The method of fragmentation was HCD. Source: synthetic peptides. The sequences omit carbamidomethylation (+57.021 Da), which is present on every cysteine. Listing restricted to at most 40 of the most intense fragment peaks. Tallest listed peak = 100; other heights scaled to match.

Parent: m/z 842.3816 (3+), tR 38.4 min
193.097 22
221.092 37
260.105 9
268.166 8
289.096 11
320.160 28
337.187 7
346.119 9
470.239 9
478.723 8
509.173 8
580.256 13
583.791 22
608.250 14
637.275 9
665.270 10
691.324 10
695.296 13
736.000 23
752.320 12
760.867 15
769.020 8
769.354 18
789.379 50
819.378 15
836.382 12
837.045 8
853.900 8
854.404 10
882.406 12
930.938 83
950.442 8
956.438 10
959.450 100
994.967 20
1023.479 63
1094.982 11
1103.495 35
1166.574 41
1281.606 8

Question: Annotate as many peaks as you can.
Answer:
691.324: y7
819.378: y8
956.438: y9
478.723: y9(2+)
1166.574: y11
583.791: y11(2+)
1281.606: y12
760.867: y15(2+)
789.379: y16(2+)
882.406: y18(2+)
930.938: y19(2+)
959.450: y20(2+)
994.967: y21(2+)
1023.479: y22(2+)
1103.495: y23(2+)
736.000: y23(3+)
769.020: y24(3+)
221.092: b2
320.160: b3
608.250: b6
665.270: b7
950.442: y20-H2O(2+)
1094.982: y23-NH3(2+)
193.097: a2
580.256: a6
637.275: a7
836.382: prec-H2O(3+)
260.105: VC internal
289.096: CGA internal
346.119: CGAG internal
769.354: y24(3+) M+1

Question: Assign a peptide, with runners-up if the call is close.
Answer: {"GYVCGAGPGEGPAADPLHQAMRAAGD": "high"}